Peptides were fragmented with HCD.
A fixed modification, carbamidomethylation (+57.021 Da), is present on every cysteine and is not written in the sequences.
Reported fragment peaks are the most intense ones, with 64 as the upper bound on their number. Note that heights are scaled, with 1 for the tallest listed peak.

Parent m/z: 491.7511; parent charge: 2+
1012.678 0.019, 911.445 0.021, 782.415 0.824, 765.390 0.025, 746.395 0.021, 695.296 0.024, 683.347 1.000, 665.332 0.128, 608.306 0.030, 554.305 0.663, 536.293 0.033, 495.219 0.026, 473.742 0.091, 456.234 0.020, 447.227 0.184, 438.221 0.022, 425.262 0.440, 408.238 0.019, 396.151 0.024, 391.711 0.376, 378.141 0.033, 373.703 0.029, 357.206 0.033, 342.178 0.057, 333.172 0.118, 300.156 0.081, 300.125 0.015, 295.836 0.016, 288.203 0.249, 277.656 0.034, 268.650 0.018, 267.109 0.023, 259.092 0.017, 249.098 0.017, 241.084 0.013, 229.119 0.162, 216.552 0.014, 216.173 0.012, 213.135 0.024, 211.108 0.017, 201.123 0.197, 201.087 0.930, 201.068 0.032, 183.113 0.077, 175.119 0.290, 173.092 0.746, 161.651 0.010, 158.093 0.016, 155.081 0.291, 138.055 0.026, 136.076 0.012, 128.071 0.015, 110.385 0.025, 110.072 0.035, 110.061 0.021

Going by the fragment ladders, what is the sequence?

Neutral precursor mass: 981.488 Da, from m/z 491.7511 at charge 2+.

The y-ion series, read from the C-terminus, with a start of 19.018 (water plus a proton):
y1 175.119: +156.101 = R
y2 288.203: +113.084 = L/I
y3 425.262: +137.059 = H
y4 554.305: +129.043 = E
y5 683.347: +129.042 = E
y6 782.415: +99.068 = V
From the end of the y ladder to the whole peptide (MH+): 200.08 = a mass that would fit A + E

Series: b; read from: N-terminus; start: a proton (1.007):
b2 201.087: +200.080 = a mass that would fit A + E
b3 300.156: +99.069 = V
b ion 695.296: +395.140 = unidentified residues
Subtracting water and the last b ion from MH+: 269.19 = a mass that would fit L/I + R

Together the steps give [200.080]VEEHLR, with each open stretch written as its mass. L stands for leucine or isoleucine, which have the same mass.

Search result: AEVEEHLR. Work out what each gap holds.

Gap 200.080 -> AE (200.080)
Calculated mass 981.488 Da; observed 981.488 Da.

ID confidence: secure, 99%
Assigned peaks:
mz,ion
175.119,y1
288.203,y2
425.262,y3
554.305,y4
277.656,y4^2
683.347,y5
342.178,y5^2
782.415,y6
391.711,y6^2
456.234,y7^2
201.087,b2
300.156,b3
695.296,b6
158.093,y1-NH3
408.238,y3-NH3
536.293,y4-H2O
268.650,y4-H2O^2
665.332,y5-H2O
333.172,y5-H2O^2
765.390,y6-NH3
447.227,y7-H2O^2
173.092,a2
201.123,internal EV-CO
211.108,internal EV-H2O
229.119,internal EV
241.084,internal EE-H2O
249.098,internal EH-H2O
259.092,internal EE
267.109,internal EH
378.141,internal EEH-H2O
396.151,internal EEH
495.219,internal VEEH
110.072,H immonium